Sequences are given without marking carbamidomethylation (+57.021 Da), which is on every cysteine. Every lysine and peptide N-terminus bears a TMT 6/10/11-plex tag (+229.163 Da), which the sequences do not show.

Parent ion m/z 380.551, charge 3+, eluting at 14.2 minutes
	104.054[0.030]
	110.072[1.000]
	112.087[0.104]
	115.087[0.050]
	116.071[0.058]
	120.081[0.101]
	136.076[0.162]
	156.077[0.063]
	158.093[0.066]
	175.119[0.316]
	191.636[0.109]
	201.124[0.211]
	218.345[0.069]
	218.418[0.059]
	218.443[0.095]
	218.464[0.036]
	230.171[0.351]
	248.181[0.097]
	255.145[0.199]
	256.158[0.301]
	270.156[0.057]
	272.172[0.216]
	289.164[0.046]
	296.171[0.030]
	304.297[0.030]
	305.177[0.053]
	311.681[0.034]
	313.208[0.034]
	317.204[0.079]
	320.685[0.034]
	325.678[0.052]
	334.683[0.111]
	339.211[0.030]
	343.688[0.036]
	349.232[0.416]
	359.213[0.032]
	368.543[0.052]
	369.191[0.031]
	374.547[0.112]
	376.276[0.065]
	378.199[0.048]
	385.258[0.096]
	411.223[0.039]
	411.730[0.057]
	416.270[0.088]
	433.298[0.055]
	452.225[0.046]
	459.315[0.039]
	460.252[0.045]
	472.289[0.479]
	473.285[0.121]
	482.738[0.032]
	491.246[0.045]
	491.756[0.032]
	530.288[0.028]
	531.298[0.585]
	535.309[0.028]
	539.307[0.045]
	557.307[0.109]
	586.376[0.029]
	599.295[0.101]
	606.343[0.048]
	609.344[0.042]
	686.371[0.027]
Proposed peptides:
* SVDHSLPR 99%
Modified residues: only the fixed ones | Elemental formula: C46[13C]4H83N14[15N]O15 | Calculated mass: 1138.6298 Da | Cleavages seen: 7 of 7 | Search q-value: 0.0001 | Observed mass: 1138.631 Da | Residues whose order the peaks leave open: none
Ions assigned: 110.07 = Imm-H | 112.09 = Imm-R-NH3 | 158.09 = y(1)-NH3 | 175.12 = y(1) | 201.12 = internal SL | 230.17 = whole tag | 255.15 = y(2)-NH3 | 272.17 = y(2) | 296.17 = y(5)-H2O++ | 305.18 = y(5)++ | 317.20 = b(1) | 325.68 = b(4)-H2O++ | 334.68 = b(4)++ | 369.19 = b(5)-H2O++ | 374.55 = parent-H2O+++ | 378.20 = b(5)++ | 385.26 = y(3) | 416.27 = b(2) | 472.29 = y(4) | 531.30 = b(3) | 609.34 = y(5)

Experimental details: The sample originates from Rattus norvegicus. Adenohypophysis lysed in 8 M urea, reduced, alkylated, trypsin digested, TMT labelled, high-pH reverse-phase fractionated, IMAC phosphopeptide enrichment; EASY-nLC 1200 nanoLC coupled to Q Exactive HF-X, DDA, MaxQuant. Sample details: material: adenohypophysis; multiplexed conditions: negative control and GnRH (gonadorelin) treated. Digestion was done with trypsin. The technique used to fragment the peptides was HCD.